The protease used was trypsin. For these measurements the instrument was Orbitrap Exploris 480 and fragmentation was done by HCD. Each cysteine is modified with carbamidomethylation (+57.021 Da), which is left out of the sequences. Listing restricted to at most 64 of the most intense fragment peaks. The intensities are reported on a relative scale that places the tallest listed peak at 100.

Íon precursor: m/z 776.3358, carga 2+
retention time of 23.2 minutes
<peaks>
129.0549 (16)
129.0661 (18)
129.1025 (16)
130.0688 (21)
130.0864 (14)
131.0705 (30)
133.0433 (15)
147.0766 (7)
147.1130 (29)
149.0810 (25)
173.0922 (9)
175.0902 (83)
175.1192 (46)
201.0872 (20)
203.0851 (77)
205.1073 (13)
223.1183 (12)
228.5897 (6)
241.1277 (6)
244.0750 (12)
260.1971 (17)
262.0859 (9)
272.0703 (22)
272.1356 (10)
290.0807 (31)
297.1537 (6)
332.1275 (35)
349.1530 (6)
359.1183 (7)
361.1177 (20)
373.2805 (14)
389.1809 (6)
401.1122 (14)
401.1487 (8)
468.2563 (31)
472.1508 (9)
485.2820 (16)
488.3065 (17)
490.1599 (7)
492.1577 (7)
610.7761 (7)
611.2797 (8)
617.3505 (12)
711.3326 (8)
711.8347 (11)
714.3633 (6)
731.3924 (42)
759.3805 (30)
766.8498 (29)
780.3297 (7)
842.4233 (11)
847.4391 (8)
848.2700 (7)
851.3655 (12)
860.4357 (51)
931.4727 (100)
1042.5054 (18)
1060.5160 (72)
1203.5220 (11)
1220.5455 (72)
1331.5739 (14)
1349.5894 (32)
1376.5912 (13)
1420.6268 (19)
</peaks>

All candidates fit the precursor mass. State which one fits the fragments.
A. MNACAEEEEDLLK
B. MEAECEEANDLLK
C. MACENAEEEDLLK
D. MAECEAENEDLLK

Answer: D (MAECEAENEDLLK). Ion types: b and y; matched: 6 for A, 9 for B, 10 for C and 16 for D.

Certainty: 99%
Matched peaks: {"129.1025": "y1-H2O", "130.0864": "y1-NH3", "133.0433": "Imm-C(cam)", "147.1130": "y1", "173.0922": "int AE-CO", "175.0902": "a2", "201.0872": "int AE", "203.0851": "b2", "260.1971": "y2", "262.0859": "int EC-CO", "272.0703": "int EC-H2O", "290.0807": "int EC", "332.1275": "b3", "359.1183": "int NED", "361.1177": "int AEC", "373.2805": "y3", "488.3065": "y4", "490.1599": "int AECE", "492.1577": "b4", "610.7761": "y10^2", "611.2797": "y10^2 isotope", "617.3505": "y5", "714.3633": "y6-NH3", "731.3924": "y6", "842.4233": "y7-H2O", "860.4357": "y7", "931.4727": "y8", "1042.5054": "y9-H2O", "1060.5160": "y9", "1203.5220": "y10-NH3", "1220.5455": "y10", "1331.5739": "y11-H2O", "1349.5894": "y11", "1420.6268": "y12"}